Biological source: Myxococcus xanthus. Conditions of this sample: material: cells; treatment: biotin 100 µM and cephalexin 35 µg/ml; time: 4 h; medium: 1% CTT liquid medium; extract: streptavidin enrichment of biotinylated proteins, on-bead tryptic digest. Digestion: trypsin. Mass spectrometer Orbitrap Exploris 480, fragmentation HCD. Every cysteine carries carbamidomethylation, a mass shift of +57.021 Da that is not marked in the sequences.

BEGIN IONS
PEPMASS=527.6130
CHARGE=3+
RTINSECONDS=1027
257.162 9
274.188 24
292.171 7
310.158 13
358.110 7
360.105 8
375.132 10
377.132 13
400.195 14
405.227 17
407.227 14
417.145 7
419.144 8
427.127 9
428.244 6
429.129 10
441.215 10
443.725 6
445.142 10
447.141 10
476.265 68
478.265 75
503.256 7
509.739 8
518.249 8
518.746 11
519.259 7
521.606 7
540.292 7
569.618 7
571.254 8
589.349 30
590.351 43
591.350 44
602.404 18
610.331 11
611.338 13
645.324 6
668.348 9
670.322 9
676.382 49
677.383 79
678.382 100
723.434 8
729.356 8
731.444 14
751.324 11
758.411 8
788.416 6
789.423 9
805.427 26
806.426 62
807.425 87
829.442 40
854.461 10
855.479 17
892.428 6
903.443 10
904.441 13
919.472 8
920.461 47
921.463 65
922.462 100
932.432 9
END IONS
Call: KSYEENVESVIRK, high
Modifications: none
Elemental formula: C68H113N19O24
Calculated monoisotopic mass: 1579.8206 Da
Order taken from the database: K1-N6, S9-K13
Peak identities: y5 = 602.404 | y6 = 731.444 | b6 = 751.324 | parent-H2O^3+ = 521.606